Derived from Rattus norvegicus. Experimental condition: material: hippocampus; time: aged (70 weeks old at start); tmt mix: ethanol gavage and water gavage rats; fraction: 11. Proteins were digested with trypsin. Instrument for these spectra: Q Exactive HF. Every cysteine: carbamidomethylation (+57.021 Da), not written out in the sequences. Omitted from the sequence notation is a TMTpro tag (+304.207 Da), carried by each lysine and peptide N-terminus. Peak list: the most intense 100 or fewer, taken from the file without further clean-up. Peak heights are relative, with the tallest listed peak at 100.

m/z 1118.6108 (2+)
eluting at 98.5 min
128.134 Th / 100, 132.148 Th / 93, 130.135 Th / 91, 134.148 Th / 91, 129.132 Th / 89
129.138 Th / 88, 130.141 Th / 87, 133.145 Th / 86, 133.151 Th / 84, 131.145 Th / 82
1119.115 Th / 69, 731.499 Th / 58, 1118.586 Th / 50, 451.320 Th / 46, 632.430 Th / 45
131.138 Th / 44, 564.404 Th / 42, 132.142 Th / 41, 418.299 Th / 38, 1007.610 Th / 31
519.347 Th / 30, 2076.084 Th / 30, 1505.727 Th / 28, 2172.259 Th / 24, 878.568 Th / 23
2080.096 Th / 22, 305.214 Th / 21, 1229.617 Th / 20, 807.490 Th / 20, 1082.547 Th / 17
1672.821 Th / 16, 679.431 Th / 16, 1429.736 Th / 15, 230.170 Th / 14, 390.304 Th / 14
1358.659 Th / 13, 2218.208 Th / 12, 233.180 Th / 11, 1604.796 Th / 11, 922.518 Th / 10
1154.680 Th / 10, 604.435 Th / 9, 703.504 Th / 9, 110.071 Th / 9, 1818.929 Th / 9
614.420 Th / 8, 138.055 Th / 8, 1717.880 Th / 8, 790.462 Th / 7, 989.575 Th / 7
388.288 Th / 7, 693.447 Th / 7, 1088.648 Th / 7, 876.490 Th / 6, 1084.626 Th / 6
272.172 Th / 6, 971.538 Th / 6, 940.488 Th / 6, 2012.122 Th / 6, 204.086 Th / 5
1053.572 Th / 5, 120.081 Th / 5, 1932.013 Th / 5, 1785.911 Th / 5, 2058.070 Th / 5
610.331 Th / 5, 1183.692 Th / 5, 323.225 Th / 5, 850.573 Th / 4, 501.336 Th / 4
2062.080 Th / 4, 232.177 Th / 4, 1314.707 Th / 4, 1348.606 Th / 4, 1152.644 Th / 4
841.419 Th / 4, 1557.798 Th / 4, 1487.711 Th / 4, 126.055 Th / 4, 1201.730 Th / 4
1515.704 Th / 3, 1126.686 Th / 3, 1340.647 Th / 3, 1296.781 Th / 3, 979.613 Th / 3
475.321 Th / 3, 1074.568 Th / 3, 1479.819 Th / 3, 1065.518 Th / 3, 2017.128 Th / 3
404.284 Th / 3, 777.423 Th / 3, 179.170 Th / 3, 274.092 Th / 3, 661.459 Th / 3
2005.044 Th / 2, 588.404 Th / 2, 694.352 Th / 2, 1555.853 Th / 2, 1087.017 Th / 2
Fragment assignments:
451.320	y1 +K
564.404	y2 +L
679.431	y3 +D
807.490	y4 +Q
922.518	y5 +D
1082.547	y6 +C
1229.617	y7 +F
1358.659	y8 +E
1505.727	y9 +F
1604.796	y10 +V
1717.880	y11 +L
1818.929	y12 +T
418.299	b1 +L
519.347	b2 +T
632.430	b3 +L
731.499	b4 +V
878.568	b5 +F
1007.610	b6 +E
1154.680	b7 +F
1314.707	b8 +C
1429.736	b9 +D
1557.798	b10 +Q
1672.821	b11 +D
1785.911	b12 +L
790.462	y4-NH3
1065.518	y6-NH3
1340.647	y8-H2O
1487.711	y9-H2O
501.336	b2-H2O
614.420	b3-H2O
390.304	a1
604.435	a3
703.504	a4
850.573	a5
979.613	a6
1126.686	a7
120.081	immonium F
305.214	whole tag
128.134	reporter ion
129.132	reporter ion
129.138	reporter ion
130.135	reporter ion
130.141	reporter ion
131.138	reporter ion
131.145	reporter ion
132.142	reporter ion
132.148	reporter ion
133.145	reporter ion
133.151	reporter ion
134.148	reporter ion
Candidate: LTLVFEFCDQDLK [99%]
Modifications: only the fixed ones | Mass error: -1.6 ppm | Share of listed intensity explained: 79% | Bonds covered: 12 of 12 | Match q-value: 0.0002 | Species: Rattus norvegicus